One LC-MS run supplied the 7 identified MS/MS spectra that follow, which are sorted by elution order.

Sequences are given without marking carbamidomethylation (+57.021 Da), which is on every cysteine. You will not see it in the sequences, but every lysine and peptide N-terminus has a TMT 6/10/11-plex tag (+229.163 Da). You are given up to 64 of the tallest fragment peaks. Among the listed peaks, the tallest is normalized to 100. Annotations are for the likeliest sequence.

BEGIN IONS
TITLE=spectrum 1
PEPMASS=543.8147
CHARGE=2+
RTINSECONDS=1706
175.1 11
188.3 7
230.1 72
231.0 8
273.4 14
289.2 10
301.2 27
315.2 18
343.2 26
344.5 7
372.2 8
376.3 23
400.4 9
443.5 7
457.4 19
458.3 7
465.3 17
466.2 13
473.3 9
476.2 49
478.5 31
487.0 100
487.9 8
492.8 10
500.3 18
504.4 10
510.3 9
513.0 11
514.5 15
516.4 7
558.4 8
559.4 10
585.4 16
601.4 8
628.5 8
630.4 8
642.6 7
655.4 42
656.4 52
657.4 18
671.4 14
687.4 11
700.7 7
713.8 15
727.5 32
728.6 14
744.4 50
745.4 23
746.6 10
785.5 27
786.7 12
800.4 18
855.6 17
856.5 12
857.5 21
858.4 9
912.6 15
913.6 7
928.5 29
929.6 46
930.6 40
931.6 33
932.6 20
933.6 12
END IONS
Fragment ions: 175.1 -> y1, 315.2 -> a1, 343.2 -> b1 or y3-NH3, 372.2 -> a2, 400.4 -> b2, 457.4 -> b3, 458.3 -> b3 M+1, 500.3 -> a4, 510.3 -> b4-H2O, 559.4 -> y6, 585.4 -> b5, 628.5 -> a6, 630.4 -> y7, 656.4 -> b6, 657.4 -> b6 M+1, 687.4 -> y8, 727.5 -> b7, 728.6 -> b7 M+1, 744.4 -> y9, 745.4 -> y9 M+1, 855.6 -> b8, 912.6 -> b9, 913.6 -> b9 M+1
Leading candidate: LGGAGAAQGR 99%
Formula: C42[13C]4H80N15[15N]O14
Intensity explained: 32%
Protein's organism: Pelagomonas calceolata

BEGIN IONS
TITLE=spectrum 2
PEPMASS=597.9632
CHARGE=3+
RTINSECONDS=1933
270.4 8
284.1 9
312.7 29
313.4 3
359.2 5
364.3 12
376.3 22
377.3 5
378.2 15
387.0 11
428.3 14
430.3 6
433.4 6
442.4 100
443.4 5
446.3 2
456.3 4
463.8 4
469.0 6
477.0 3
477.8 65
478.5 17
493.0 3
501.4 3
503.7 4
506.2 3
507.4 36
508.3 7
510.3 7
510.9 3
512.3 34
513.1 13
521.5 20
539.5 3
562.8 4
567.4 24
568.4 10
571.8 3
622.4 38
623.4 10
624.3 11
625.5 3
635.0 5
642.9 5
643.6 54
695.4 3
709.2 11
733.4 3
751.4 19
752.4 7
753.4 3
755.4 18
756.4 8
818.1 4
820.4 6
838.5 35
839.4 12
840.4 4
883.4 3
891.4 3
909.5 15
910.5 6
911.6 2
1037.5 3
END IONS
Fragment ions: 284.1 -> b3++, 312.7 -> b4++, 376.3 -> y1 or y4++, 378.2 -> b5++, 430.3 -> b2, 442.4 -> b6++, 477.8 -> b7++, 507.4 -> y2, 508.3 -> y2 M+1, 512.3 -> b8-H2O++, 521.5 -> b8++, 567.4 -> b3, 568.4 -> b3 M+1, 622.4 -> y3, 623.4 -> y3 M+1, 624.3 -> b4, 625.5 -> b4 M+1, 643.6 -> b10++, 733.4 -> y4-H2O, 751.4 -> y4, 752.4 -> y4 M+1, 755.4 -> b5, 756.4 -> b5 M+1, 838.5 -> y5, 839.4 -> y5 M+1, 883.4 -> b6, 909.5 -> y6, 910.5 -> y6 M+1, 1037.5 -> y7
Leading candidate: EAHGMQASEDMK 99%
Formula: C68[13C]8H124N18[15N]2O25S2
Intensity explained: 76%

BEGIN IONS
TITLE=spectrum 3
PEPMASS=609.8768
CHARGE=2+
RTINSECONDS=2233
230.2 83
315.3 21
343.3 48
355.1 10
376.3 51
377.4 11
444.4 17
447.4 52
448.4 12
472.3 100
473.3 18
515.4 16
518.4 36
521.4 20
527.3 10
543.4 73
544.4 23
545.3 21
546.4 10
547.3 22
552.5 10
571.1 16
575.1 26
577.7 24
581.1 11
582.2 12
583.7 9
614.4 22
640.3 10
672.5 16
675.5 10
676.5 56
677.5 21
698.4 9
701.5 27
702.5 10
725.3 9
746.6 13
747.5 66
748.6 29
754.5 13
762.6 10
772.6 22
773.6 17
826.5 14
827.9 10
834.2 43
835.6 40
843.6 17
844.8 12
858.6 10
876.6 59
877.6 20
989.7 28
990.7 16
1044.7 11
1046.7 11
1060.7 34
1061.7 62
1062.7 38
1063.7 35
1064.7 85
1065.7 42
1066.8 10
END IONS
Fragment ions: 315.3 -> a1, 343.3 -> b1, 376.3 -> y1, 377.4 -> y1 M+1, 444.4 -> a2, 447.4 -> y2, 448.4 -> y2 M+1, 472.3 -> b2, 473.3 -> b2 M+1, 515.4 -> a3, 518.4 -> y3, 543.4 -> b3, 544.4 -> b3 M+1, 614.4 -> b4, 676.5 -> y5, 677.5 -> y5 M+1, 701.5 -> b5, 702.5 -> b5 M+1, 747.5 -> y6, 748.6 -> y6 M+1, 754.5 -> b6-H2O, 772.6 -> b6, 843.6 -> b7, 858.6 -> y7-H2O, 876.6 -> y7, 877.6 -> y7 M+1
Leading candidate: LEAASAAK 99%
Formula: C48[13C]8H97N11[15N]2O16
Intensity explained: 49%

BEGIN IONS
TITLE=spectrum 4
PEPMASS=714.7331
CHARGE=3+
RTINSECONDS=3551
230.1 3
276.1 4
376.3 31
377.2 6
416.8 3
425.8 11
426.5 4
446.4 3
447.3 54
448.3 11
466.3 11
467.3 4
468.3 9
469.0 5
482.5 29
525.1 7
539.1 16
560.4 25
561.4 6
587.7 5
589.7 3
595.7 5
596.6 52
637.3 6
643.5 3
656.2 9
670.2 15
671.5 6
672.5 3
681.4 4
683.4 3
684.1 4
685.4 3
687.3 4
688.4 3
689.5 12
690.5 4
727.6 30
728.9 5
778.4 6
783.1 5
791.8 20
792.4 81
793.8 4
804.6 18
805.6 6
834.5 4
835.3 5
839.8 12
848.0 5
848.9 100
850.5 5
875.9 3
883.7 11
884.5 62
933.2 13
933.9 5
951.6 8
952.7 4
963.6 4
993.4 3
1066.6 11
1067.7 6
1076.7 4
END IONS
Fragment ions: 376.3 -> y1, 377.2 -> y1 M+1, 425.8 -> b6++, 447.3 -> y2, 466.3 -> b2, 467.3 -> b2 M+1, 482.5 -> b7++, 539.1 -> b8++, 560.4 -> y3, 561.4 -> y3 M+1, 596.6 -> b9++, 670.2 -> b10++, 671.5 -> y4-H2O, 689.5 -> y4, 690.5 -> y4 M+1, 727.6 -> b11++, 792.4 -> b12++, 804.6 -> y5, 805.6 -> y5 M+1, 848.9 -> b13++, 850.5 -> b6, 951.6 -> y6, 952.7 -> y6 M+1, 963.6 -> b7, 1066.6 -> y7, 1067.7 -> y7 M+1, 1076.7 -> b8
Leading candidate: VHPETGLIDFDELAK 99%
Formula: C92[13C]8H158N20[15N]2O29
Intensity explained: 68%

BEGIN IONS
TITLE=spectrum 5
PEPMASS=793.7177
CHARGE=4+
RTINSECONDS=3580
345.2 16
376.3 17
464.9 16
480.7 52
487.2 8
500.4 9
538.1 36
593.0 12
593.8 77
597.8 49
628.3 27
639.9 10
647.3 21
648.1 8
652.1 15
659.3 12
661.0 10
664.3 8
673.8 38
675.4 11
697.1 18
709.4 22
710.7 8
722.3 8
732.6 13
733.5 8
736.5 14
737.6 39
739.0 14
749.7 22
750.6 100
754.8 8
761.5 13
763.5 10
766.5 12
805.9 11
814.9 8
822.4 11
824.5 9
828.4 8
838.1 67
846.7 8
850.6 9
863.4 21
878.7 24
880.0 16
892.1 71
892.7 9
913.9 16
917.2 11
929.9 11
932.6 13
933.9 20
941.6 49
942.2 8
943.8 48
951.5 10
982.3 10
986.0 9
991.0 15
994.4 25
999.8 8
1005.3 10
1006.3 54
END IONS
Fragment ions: 345.2 -> b1, 376.3 -> y1, 464.9 -> b4++, 500.4 -> b5++, 538.1 -> y5++, 593.8 -> b7++, 652.1 -> y7++, 673.8 -> b8++, 737.6 -> b10++, 846.7 -> y3, 878.7 -> y12++, 941.6 -> y4-H2O, 999.8 -> b5
Leading candidate: DKIIAADCAGAEPVIDDIIKK 99%
Formula: C130[13C]16H247N29[15N]4O41S
Intensity explained: 26%

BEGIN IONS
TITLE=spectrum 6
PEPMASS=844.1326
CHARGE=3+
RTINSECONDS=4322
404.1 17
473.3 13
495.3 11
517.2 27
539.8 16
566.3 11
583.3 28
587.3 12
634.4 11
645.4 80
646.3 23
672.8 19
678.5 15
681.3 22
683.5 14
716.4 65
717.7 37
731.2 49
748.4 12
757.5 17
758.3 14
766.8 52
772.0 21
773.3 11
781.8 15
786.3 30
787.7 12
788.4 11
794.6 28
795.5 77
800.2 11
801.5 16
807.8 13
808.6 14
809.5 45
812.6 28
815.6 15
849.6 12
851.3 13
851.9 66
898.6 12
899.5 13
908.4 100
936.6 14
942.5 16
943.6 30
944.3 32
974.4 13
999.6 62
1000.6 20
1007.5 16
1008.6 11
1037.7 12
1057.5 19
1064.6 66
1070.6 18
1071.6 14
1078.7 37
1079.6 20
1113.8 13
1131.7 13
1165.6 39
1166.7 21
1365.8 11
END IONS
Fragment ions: 404.1 -> y3, 517.2 -> y4, 634.4 -> b4, 645.4 -> y5, 646.3 -> y5 M+1, 681.3 -> b13++, 683.5 -> y13++, 716.4 -> y6, 731.2 -> b14++, 748.4 -> b6, 757.5 -> b15-H2O++, 766.8 -> b15++, 849.6 -> b7, 851.9 -> b17++, 908.4 -> b18++, 936.6 -> b8, 942.5 -> y8, 943.6 -> b19++, 999.6 -> y9, 1000.6 -> y9 M+1, 1007.5 -> b9, 1008.6 -> b9 M+1, 1064.6 -> b21++, 1070.6 -> y10, 1071.6 -> y10 M+1, 1078.7 -> b10, 1079.6 -> b10 M+1, 1165.6 -> b11, 1166.7 -> b11 M+1, 1365.8 -> y13
Leading candidate: FASVGGTSAASPVVAGIIAQINDR 99%
Formula: C108[13C]4H185N30[15N]O35
Intensity explained: 59%
Protein's organism: Pelagomonas calceolata

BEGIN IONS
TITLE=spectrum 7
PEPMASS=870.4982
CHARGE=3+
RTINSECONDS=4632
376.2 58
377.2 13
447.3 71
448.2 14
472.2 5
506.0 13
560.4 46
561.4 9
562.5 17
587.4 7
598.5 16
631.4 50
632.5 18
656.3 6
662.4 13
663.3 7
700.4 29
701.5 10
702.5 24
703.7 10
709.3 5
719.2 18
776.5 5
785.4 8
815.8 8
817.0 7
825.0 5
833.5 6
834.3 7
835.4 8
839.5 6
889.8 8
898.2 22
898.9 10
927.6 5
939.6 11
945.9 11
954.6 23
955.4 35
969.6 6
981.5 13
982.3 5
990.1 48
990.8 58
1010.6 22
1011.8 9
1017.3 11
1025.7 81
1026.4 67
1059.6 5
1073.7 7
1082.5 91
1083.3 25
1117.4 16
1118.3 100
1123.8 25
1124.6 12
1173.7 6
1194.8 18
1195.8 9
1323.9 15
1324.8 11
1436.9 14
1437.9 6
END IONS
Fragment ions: 376.2 -> y1, 377.2 -> y1 M+1, 447.3 -> y2, 448.2 -> y2 M+1, 506.0 -> b8++, 560.4 -> y3, 561.4 -> y3 M+1, 562.5 -> b9++, 587.4 -> b3, 631.4 -> y4, 632.5 -> y4 M+1, 662.4 -> b11++, 700.4 -> b4, 701.5 -> b4 M+1, 702.5 -> y5, 703.7 -> y5 M+1, 719.2 -> b12++, 815.8 -> y6, 833.5 -> b14++, 898.2 -> b15++ or y16-H2O++, 927.6 -> y7-NH3, 939.6 -> b7, 954.6 -> b16++, 955.4 -> y17++, 990.1 -> b17++, 1010.6 -> b8, 1011.8 -> b8 M+1, 1025.7 -> b18++, 1059.6 -> y8, 1082.5 -> b19++, 1117.4 -> y20-H2O++ or b20++, 1123.8 -> b9, 1124.6 -> b9 M+1, 1173.7 -> y9, 1194.8 -> b10, 1195.8 -> b10 M+1, 1323.9 -> b11, 1324.8 -> b11 M+1, 1436.9 -> b12, 1437.9 -> b12 M+1
Leading candidate: EVELPAAALAELNDELAALAK 99%
Formula: C111[13C]8H199N25[15N]2O37
Intensity explained: 69%
Protein's organism: Pelagomonas calceolata

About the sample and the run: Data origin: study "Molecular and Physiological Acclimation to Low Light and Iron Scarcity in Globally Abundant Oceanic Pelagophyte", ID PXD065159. Source organism: Pelagomonas calceolata. The study examines how the marine pelagophyte Pelagomonas calceolata acclimates to combined iron and light limitation. Cultures grown at high or low light and iron replete, deplete, or iron-resupplied were sampled at day and night for TMT-labelled proteomics, pooled into five TMT 10-plex sets with internal reference channels and fractionated by high-pH chromatography. Conditions of this sample: strain: CCMP1756; material: cells; medium: Aquil synthetic seawater; mixed conditions: iron replete, deplete and resupply at high and low light, day and night, plus pooled reference; fraction: 9. Digestion: trypsin. Instrument: LTQ Orbitrap Velos; fragmentation: CID. Fragment tolerance: 0.5 m/z.